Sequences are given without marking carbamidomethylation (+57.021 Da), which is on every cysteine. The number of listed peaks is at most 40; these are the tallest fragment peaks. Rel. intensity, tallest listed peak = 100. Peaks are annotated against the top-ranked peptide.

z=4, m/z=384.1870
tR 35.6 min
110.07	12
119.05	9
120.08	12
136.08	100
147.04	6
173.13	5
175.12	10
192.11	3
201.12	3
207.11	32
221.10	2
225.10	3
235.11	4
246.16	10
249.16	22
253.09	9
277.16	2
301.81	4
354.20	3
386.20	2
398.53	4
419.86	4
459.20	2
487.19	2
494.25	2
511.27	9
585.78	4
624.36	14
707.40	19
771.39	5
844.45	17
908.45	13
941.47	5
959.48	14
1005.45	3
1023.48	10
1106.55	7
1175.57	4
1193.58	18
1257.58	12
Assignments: 110.07 is imm. H, 120.08 is imm. F, 136.08 is imm. Y, 173.13 is int(LS-CO), 175.12 is y1, 192.11 is y3^2, 201.12 is int(LS), 207.11 is int(SF-CO), 225.10 is int(DH-CO), 235.11 is int(SF), 246.16 is y2, 249.16 is a2, 253.09 is int(DH), 277.16 is b2, 354.20 is y6-CH4SO^2, 386.20 is y6^2, 419.86 is y10^3, 487.19 is int(SFDH), 494.25 is y4-NH3, 511.27 is y4, 585.78 is y9^2, 624.36 is y5, 707.40 is y6-CH4SO, 771.39 is y6, 844.45 is y7-CH4SO, 908.45 is y7, 959.48 is y8-CH4SO, 1005.45 is b8-H2O, 1106.55 is y9-CH4SO, 1193.58 is y10-CH4SO, 1257.58 is y10
Match: YLSFDHM(+15.99)LQHAR - 0.99
Chemical formula: C68H100N20O19S
Monoisotopic mass: 1532.7194 Da
Mass error: -0.4 ppm
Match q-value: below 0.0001
Protein: Peptide hydrolase (SMACR_01126, A0A8S8ZU21)
Residues: 367-378
Residues the ladder does not order: Y1-L2, F4-D5

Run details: The sample material stems from Sordaria macrospora. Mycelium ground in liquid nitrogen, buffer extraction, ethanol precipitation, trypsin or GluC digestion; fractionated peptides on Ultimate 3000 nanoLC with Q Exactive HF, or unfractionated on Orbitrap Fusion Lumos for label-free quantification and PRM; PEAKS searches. Experimental condition: strain: R19027 (wild type); genotype: wild type; genome: PRJNA391581; material: mycelium; time: 7 days; medium: BMM liquid medium; method: trypsin digestion, pH 8. The digestion used trypsin.